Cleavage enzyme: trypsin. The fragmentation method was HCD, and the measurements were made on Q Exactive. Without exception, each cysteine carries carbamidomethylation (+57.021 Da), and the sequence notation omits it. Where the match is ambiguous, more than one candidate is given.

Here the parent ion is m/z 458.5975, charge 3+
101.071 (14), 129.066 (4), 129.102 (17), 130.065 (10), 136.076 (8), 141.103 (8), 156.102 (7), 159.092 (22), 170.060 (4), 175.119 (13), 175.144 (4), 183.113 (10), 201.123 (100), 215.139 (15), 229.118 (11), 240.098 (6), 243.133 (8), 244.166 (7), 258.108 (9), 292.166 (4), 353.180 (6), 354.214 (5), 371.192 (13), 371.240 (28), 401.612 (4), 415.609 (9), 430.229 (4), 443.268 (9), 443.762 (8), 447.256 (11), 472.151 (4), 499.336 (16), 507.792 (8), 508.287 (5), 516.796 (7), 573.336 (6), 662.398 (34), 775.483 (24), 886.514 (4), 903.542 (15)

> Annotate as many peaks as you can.
201.123: a2, 662.398: y5, 371.240: y3, 775.483: y6, 499.336: y4, 903.542: y7, 215.139: internal LE-CO, 101.071: immonium Q, 371.192: internal LEQ, 175.119: y1, 229.118: b2, 258.108: internal EQ, 136.076: immonium Y, 507.792: y8-H2O 2+, 443.762: y7-NH3 2+, 243.133: internal LE, 516.796: y8 2+, 573.336: y9 2+, 353.180: internal LEQ-H2O, 240.098: internal EQ-H2O, 354.214: y3-NH3, 508.287: y8-NH3 2+, 292.166: internal YK, 886.514: y7-NH3

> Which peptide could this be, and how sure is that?
1. DLLEQLYKPVR: confident, 99%

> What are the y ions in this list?
y1, y3, y4, y5, y6, y7, y8 and y9.

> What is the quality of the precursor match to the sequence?
The computed m/z is 458.5978; the error is therefore -0.6 ppm.

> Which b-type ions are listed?
b2.